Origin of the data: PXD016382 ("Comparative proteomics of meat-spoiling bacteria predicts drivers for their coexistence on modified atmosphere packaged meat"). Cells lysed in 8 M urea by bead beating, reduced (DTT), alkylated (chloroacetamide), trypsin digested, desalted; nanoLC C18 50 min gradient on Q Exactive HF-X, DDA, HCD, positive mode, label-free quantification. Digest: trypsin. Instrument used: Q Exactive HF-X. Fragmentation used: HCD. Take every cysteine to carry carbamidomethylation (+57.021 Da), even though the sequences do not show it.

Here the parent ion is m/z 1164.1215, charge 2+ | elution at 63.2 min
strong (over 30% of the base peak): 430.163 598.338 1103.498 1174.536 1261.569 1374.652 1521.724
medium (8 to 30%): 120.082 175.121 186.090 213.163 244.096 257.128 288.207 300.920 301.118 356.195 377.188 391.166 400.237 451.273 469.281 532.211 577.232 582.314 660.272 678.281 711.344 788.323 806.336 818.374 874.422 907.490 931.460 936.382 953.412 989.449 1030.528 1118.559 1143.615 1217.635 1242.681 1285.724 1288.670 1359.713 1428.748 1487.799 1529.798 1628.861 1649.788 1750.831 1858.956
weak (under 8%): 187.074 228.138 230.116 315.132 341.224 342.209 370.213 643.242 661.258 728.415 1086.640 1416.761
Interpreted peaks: 175.12 (y1), 818.37 (y7), 931.46 (y8), 1030.53 (y9), 1143.62 (y10), 1242.68 (y11), 1428.75 (y13), 1529.80 (y14), 1628.86 (y15), 1858.96 (y17), 186.09 (b2), 257.13 (b3), 356.20 (b4), 469.28 (b5), 451.27 (b5-H2O), 315.13 (int ENA), 342.21 (int EVI)
ID: GQAVITEVTGEVIVIEENAAER (very high)
Formula: C99H167N27O37
Calculated mass: 2326.2016 Da
Cleavages seen: 13 of 21
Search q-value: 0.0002
Looks chimeric with: DANEFTQFLSANDYEMYIR (2+, m/z 1164.03): 187.07 (b2), 288.21 (y2), 301.12 (b3), 430.16 (b4), 577.23 (b5), 582.31 (y4), 678.28 (b6), 806.34 (b7), 874.42 (y6), 953.41 (b8), 989.45 (y7), 1103.50 (y8), 1174.54 (y9), 1261.57 (y10), 1374.65 (y11), 1521.72 (y12), 1649.79 (y13), 1750.83 (y14)